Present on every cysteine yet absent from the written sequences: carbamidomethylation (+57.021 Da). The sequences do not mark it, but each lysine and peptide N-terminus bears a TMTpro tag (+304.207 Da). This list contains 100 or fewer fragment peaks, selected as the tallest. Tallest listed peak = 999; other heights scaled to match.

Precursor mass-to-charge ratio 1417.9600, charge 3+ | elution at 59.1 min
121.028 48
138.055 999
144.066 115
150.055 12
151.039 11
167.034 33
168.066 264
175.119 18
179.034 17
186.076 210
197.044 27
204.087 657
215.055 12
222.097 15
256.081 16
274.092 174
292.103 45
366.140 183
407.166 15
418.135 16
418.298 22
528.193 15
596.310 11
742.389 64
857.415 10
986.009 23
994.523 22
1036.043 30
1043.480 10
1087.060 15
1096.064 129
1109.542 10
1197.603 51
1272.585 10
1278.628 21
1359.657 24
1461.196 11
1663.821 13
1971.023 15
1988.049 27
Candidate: LANLTQGEDQYYLR plus an N-glycan near 2264 Da; its composition is open (confidence 0.90)
Neutral mass: 4250.858 Da
Peaks accounted for: 175.119 y1; 742.389 y5; 857.415 y6; 1043.480 y8; 1272.585 y10; 418.298 b1; 138.055 HexNAc fragment; 144.066 HexNAc fragment; 168.066 HexNAc-2H2O; 186.076 HexNAc-H2O; 204.087 HexNAc; 366.140 HexHexNAc; 528.193 Hex2HexNAc; 994.523 Y0²⁺; 1096.064 Y1²⁺; 1197.603 Y2²⁺; 1278.628 Y3²⁺; 1359.657 Y4²⁺; 1988.049 Y0

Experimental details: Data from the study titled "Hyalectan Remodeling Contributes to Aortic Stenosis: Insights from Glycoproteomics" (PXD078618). Sample organism: Homo sapiens. Experimental condition: material: aortic valve leaflet; extract: guanidine HCl extract, glycopeptide enriched (HILIC-Z); multiplexed groups: control valve, noncalcified and calcified regions of diseased valve, pooled reference. Digest: trypsin. The fragmentation method was HCD, and the measurements were made on Orbitrap Ascend.